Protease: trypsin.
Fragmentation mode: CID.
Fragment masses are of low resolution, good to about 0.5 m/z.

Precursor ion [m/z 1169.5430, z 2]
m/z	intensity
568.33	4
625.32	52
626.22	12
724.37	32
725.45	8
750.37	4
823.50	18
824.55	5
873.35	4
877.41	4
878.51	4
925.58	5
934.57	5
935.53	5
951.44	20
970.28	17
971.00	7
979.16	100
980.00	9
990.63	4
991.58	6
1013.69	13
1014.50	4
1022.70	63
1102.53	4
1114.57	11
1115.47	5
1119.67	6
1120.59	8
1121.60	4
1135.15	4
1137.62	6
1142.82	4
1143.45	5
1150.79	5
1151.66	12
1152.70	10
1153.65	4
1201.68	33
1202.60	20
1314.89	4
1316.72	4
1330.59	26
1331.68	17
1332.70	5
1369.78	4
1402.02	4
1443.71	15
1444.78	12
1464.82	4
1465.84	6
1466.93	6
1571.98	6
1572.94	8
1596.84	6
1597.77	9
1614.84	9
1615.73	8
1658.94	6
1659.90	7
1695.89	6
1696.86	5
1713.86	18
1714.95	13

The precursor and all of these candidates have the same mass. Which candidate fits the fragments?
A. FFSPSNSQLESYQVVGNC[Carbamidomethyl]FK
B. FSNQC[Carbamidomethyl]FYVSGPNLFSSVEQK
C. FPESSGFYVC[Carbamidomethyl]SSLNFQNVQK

Best fit: A
How many b and y ions does each candidate match? 16 for A, 2 for B and 3 for C.

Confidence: 99%
Fragment matches: 568.33 (y4); 625.32 (y5); 626.22 (y5 isotope); 724.37 (y6); 725.45 (y6 isotope); 750.37 (b7-NH3); 823.50 (y7); 824.55 (y7 isotope); 877.41 (b8-H2O); 934.57 (y8-NH3); 951.44 (y8); 970.28 (y17-H2O++); 979.16 (y17++); 990.63 (b9-H2O); 991.58 (b9-NH3); 1013.69 (y18-H2O++); 1022.70 (y18++); 1114.57 (y9); 1115.47 (y9 isotope); 1119.67 (b10-H2O); 1120.59 (b10-NH3); 1121.60 (b10-NH3 isotope); 1137.62 (b10); 1201.68 (y10); 1202.60 (y10 isotope); 1330.59 (y11); 1331.68 (y11 isotope); 1369.78 (b12-H2O); 1443.71 (y12); 1444.78 (y12 isotope); 1596.84 (b14-H2O); 1597.77 (b14-NH3); 1614.84 (b14); 1615.73 (b14 isotope); 1658.94 (y14); 1659.90 (y14 isotope); 1695.89 (b15-H2O); 1713.86 (b15); 1714.95 (b15 isotope)